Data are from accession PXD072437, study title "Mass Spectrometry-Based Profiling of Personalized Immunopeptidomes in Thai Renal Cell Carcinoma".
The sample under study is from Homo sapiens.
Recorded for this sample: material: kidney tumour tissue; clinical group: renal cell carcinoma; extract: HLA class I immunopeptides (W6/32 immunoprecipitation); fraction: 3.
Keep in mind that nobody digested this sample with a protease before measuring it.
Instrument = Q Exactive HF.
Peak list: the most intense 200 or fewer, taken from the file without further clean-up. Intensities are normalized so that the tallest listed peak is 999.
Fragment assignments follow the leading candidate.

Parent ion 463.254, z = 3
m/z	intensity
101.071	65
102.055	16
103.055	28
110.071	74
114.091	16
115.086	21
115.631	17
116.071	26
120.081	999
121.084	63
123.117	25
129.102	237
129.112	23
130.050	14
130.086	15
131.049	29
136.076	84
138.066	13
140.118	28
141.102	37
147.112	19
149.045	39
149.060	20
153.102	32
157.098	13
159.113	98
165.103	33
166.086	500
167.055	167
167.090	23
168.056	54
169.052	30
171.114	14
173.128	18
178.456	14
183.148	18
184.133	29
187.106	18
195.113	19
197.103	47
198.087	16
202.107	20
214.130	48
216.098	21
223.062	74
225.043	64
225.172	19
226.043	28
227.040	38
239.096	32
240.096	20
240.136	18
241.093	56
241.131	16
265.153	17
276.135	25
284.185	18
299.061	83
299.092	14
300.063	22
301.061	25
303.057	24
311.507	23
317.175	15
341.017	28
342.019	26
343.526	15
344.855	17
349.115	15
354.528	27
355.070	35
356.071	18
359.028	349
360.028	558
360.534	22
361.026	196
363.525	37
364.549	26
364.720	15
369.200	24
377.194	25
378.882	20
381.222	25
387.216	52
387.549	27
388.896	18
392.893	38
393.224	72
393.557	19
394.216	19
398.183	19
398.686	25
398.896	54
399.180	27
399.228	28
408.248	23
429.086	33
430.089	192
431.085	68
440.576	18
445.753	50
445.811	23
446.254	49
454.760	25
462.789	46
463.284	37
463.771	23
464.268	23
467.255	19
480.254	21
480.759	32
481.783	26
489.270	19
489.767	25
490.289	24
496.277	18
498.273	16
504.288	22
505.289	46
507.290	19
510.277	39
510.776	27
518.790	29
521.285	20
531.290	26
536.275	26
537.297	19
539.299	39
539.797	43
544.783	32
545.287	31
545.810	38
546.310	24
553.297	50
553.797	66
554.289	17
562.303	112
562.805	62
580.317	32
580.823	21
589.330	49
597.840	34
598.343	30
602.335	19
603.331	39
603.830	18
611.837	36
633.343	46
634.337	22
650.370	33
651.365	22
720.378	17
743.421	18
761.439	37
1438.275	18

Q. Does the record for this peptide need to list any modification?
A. No modifications to list.

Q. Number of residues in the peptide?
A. Residue count: 11.

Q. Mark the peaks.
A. {"120.081": "imm. F", "166.086": "y1", "562.303": "b9²⁺", "136.076": "imm. Y", "553.797": "b9-NH3²⁺", "101.071": "imm. Q", "121.084": "imm. F M+1", "562.805": "b9²⁺ M+1", "553.297": "b9-H2O²⁺", "445.753": "b7-H2O²⁺", "446.254": "b7-H2O²⁺ M+1", "214.130": "b2", "197.103": "b2-NH3", "633.343": "b5", "505.289": "b4", "510.277": "b8-NH3²⁺", "603.331": "b10-NH3²⁺", "761.439": "b6", "611.837": "b10²⁺", "518.790": "b8²⁺", "510.776": "b8-NH3²⁺ M+1", "454.760": "b7²⁺", "377.194": "b3", "381.222": "b6²⁺", "369.200": "y6-H2O²⁺", "167.090": "y1 M+1", "480.254": "y4", "603.830": "b10-NH3²⁺ M+1", "743.421": "b6-H2O", "265.153": "y2", "317.175": "b5²⁺"}

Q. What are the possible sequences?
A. GRYKQKFQSVF 99%

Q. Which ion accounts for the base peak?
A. m/z 120.081, ion imm. F, the immonium ion of phenylalanine.

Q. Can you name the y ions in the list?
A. y1, y2 and y4.